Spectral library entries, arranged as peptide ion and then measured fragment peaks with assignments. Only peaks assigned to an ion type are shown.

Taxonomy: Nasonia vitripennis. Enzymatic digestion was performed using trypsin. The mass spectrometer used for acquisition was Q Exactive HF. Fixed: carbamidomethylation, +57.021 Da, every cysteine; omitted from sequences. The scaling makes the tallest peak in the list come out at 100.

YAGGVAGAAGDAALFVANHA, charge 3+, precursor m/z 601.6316
[136.076, 79] Imm-Y
[207.113, 26] a_2
[219.148, 23] internal-FV-CO
[227.114, 63] y_2
[235.107, 16] b_2
[244.093, 22] internal-AGD
[247.143, 16] internal-FV
[285.155, 12] internal-VAN
[315.129, 13] internal-AAGD
[323.145, 13] y_3-H2O
[324.128, 15] y_3-NH3
[341.155, 32] y_3
[395.167, 16] y_4-NH3
[412.193, 72] y_4
[420.222, 12] a_5
[448.217, 14] b_5
[494.232, 13] y_5-NH3
[511.263, 71] y_5
[519.255, 12] b_6
[641.303, 21] y_6-NH3
[647.317, 29] b_8
[658.329, 100] y_6
[718.351, 13] b_9
[771.410, 36] y_7
[842.452, 27] y_8
[890.397, 42] b_11
[961.440, 31] b_12
[1014.467, 15] b_13-H2O
[1032.472, 25] b_13
Confidence: 99%

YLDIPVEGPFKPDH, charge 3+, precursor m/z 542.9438
[120.081, 8] Imm-F
[136.075, 100] Imm-Y
[156.076, 19] y_1
[169.133, 37] internal-PV-CO
[197.128, 25] internal-PV
[201.123, 24] internal-LD-CO
[211.144, 1] internal-IP
[229.118, 9] internal-LD
[245.129, 1] internal-PF
[249.159, 68] a_2
[271.103, 2] y_2
[277.154, 15] b_2
[302.150, 2] internal-GPF
[326.170, 17] internal-DIP
[350.144, 2] y_3-H2O
[368.155, 15] y_3
[370.687, 1] y_6^2+
[373.223, 3] internal-PFK
[383.190, 4] internal-PVEG
[392.181, 28] b_3
[399.202, 6] y_7^2+
[430.246, 2] internal-GPFK
[439.253, 1] internal-LDIP
[454.712, 3] y_8-H2O^2+
[463.720, 4] y_8^2+
[477.271, 2] a_4
[496.251, 4] y_4
[505.266, 1] b_4
[513.255, 4] y_9^2+
[552.773, 6] y_10-H2O^2+
[561.781, 49] y_10^2+
[618.323, 2] y_11^2+
[740.374, 9] y_6
[779.387, 2] y_7-H2O
[797.391, 22] y_7
[908.426, 8] y_8-H2O
[926.433, 22] y_8
[1025.504, 7] y_9
[1122.554, 11] y_10
Confidence: 99%

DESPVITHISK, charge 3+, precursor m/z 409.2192
[86.097, 83] Imm-L/I
[88.040, 17] a_1
[102.055, 18] Imm-E
[110.071, 20] Imm-H
[129.102, 75] y_1-H2O
[130.086, 18] y_1-NH3
[147.113, 33] y_1
[157.097, 24] internal-SP-CO
[169.133, 42] internal-PV-CO
[173.128, 7] internal-IS-CO
[185.091, 18] internal-SP
[185.165, 19] internal-VI-CO
[197.128, 27] internal-PV
[201.123, 9] internal-IS
[213.159, 9] internal-VI
[216.134, 7] y_2-H2O
[217.082, 100] a_2
[234.144, 18] y_2
[239.113, 7] internal-TH
[245.076, 65] b_2
[251.149, 8] internal-HI
[284.160, 17] internal-SPV
[298.850, 10] y_8^3+
[347.228, 9] y_3
[349.714, 10] y_6^2+
[352.197, 22] internal-ITH
[399.247, 8] y_7^2+
[447.774, 31] y_8^2+
[465.279, 7] internal-ITHI
[484.286, 13] y_4
[491.288, 11] y_9^2+
[585.334, 34] y_5
[698.417, 52] y_6
[797.486, 30] y_7
Confidence: 99%

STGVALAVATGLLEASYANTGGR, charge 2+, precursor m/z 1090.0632
[175.118, 36] y_1
[235.107, 18] internal-YA
[355.234, 12] internal-VALA
[398.200, 19] b_5-H2O
[416.213, 12] b_5
[504.254, 12] y_5
[511.282, 13] b_6-H2O
[529.295, 12] b_6
[575.290, 18] y_6
[582.321, 20] b_7-H2O
[600.335, 22] b_7
[699.409, 12] b_8
[738.348, 19] y_7
[825.381, 38] y_8
[896.418, 37] y_9
[959.004, 70] y_20-NH3^2+
[1025.461, 40] y_10
[1081.547, 18] parent-NH3^2+
[1138.545, 48] y_11
[1251.634, 26] y_12
[1308.650, 74] y_13
[1409.700, 58] y_14
[1480.740, 100] y_15
[1579.809, 79] y_16
[1650.835, 40] y_17
[1763.924, 11] y_18
Confidence: 99%